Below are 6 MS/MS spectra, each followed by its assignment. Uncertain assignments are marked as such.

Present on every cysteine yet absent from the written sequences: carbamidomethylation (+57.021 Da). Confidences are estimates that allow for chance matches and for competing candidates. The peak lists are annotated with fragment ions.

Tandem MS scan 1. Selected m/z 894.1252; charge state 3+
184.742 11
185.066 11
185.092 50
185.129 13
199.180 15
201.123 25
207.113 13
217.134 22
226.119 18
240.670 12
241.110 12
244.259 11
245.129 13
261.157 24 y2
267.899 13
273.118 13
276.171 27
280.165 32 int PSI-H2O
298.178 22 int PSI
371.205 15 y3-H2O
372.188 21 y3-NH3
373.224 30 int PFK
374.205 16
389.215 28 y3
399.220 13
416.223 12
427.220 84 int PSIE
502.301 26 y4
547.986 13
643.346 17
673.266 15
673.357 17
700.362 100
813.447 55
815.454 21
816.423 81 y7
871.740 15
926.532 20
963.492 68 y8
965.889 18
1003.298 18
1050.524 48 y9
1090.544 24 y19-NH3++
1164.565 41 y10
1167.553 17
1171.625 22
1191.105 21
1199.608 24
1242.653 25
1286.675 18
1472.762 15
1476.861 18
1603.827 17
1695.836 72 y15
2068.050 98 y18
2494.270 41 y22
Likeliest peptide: SVPSIEPFKPLSSFNSFGQEIQNK
How sure: probable
Molecular formula: C122H186N30O38
Matched intensity: 48%
Bond coverage: 10 of 23
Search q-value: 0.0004
Neutral mass: 2679.354 Da

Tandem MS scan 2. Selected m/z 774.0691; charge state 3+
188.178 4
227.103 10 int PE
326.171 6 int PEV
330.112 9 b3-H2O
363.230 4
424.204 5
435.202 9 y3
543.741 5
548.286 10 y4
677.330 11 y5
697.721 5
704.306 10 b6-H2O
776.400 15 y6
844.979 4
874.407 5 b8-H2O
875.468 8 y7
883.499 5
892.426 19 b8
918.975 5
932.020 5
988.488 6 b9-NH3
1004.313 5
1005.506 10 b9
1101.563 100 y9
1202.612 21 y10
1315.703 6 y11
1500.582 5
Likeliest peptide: EM[Oxidation]AFNLLGLLTPEVVELCQK
How sure: probable
Molecular formula: C103H170N24O32S2
Matched intensity: 83%
Bond coverage: 9 of 19
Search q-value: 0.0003
Neutral mass: 2319.185 Da

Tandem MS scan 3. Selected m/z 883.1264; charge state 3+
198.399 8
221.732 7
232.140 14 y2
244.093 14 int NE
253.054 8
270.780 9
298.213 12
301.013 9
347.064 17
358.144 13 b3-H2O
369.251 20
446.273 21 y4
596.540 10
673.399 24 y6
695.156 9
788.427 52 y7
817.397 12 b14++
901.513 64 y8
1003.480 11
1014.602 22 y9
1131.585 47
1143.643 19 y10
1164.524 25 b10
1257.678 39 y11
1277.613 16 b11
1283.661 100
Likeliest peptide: EVM[Oxidation]FDPSKDVLINELLDQVTLGR
How sure: probable
Molecular formula: C116H191N29O39S
Matched intensity: 56%
Bond coverage: 10 of 22
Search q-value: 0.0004
Neutral mass: 2646.357 Da

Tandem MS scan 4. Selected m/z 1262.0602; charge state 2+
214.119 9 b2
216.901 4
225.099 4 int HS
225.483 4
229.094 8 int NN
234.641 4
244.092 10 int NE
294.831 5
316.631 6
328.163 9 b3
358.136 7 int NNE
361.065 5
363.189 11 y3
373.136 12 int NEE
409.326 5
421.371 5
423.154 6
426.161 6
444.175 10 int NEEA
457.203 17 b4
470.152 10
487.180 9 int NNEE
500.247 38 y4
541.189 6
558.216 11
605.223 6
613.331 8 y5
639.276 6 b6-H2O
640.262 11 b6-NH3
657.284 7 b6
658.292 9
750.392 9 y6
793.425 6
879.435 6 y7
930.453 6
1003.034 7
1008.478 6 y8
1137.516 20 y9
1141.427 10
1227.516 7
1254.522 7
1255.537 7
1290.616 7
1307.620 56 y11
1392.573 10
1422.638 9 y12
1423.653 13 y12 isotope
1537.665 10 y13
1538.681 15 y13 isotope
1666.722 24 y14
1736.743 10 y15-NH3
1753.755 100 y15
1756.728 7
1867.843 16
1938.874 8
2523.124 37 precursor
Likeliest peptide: VNNEEAISEDDGIEEEHIHSEK
How sure: secure
Molecular formula: C103H159N29O45
Matched intensity: 72%
Bond coverage: 16 of 21
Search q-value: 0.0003
Neutral mass: 2522.106 Da

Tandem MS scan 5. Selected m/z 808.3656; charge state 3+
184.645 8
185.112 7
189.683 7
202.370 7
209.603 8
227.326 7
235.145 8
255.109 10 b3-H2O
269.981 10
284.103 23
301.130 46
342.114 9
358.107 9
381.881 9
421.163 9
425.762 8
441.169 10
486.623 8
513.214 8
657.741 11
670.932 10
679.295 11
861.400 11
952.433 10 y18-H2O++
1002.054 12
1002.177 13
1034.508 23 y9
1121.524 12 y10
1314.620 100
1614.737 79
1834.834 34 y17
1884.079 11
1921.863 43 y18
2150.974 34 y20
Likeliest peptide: NGTTQSSSSVESHSPQVSHHSDK
How sure: uncertain
Neutral mass: 2422.075 Da

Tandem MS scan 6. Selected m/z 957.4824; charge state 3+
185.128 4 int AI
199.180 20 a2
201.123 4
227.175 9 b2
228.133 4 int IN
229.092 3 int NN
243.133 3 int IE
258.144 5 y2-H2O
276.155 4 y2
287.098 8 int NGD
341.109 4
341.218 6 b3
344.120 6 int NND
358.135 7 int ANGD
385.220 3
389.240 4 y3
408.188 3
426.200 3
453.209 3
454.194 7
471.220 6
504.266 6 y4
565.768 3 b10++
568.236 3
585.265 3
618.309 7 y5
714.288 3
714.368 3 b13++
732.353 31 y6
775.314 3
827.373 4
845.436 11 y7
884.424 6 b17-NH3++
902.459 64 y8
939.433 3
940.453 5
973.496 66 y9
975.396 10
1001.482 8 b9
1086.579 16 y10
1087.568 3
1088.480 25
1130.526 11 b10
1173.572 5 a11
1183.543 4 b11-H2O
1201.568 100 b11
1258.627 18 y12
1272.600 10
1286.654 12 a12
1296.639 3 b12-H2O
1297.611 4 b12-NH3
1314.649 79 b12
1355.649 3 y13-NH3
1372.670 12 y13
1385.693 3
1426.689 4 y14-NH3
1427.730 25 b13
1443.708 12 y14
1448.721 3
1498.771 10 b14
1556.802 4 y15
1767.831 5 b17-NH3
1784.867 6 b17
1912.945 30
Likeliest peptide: LINFGFGHDEAILANGDIAGINNDIEK
How sure: secure
Molecular formula: C127H196N34O42
Matched intensity: 82%
Bond coverage: 18 of 26
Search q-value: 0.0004
Neutral mass: 2869.425 Da

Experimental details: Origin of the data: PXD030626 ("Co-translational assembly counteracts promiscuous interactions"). Organism: Saccharomyces cerevisiae. The enzyme used for digestion was trypsin. Run on Orbitrap Fusion Lumos. Fragment m/z values are singly charged equivalents where a charge could be assigned, and as recorded otherwise.